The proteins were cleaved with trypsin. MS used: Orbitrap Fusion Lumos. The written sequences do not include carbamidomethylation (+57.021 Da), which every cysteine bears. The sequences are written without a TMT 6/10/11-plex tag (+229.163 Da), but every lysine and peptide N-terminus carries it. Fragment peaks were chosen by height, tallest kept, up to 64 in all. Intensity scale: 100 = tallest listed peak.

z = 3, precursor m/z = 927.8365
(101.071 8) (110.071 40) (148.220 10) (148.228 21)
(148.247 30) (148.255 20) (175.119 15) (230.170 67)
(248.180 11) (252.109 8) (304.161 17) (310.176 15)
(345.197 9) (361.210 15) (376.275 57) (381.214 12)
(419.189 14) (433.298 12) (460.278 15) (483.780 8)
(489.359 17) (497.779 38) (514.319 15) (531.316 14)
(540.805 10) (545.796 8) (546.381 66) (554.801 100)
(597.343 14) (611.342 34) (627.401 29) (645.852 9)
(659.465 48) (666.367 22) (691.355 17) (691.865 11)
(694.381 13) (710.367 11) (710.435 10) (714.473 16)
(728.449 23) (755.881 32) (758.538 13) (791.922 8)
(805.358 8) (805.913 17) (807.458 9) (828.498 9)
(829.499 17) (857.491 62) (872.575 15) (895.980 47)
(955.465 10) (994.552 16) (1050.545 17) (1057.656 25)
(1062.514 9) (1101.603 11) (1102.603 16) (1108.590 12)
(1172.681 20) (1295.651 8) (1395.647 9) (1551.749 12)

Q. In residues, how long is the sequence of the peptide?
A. The peptide is 21 residues long.

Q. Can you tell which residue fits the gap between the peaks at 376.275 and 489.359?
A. Peak-to-peak difference 113.084; matches leucine or isoleucine (L/I), residue mass 113.084.

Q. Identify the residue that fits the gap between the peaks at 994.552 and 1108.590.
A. The gap equals 114.038 and corresponds to asparagine (N), which has a residue mass of 114.043.

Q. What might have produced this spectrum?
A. NGLLTEHNICEVN[+0.9840]GQNVIGLK, high, 99%

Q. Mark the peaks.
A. 101.071 is imm Q | 110.071 is imm H | 230.170 is cleaved tag | 252.109 is internal-HN | 376.275 is y1 | 489.359 is y2 | 497.779 is b7^2 | 514.319 is b3 | 545.796 is b8-H2O^2 | 546.381 is y3 | 554.801 is b8^2 | 611.342 is b9^2 | 627.401 is b4 | 659.465 is y4 | 691.355 is b10^2 | 710.435 is b5-H2O | 728.449 is b5 | 755.881 is b11^2 | 758.538 is y5 | 829.499 is a6 | 857.491 is b6 | 872.575 is y6 | 955.465 is b15^2 | 994.552 is b7 | 1057.656 is y8 | 1108.590 is b8 | 1172.681 is y9

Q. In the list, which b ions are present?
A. b3, b4, b5, b6, b7, b8, b9, b10, b11 and b15.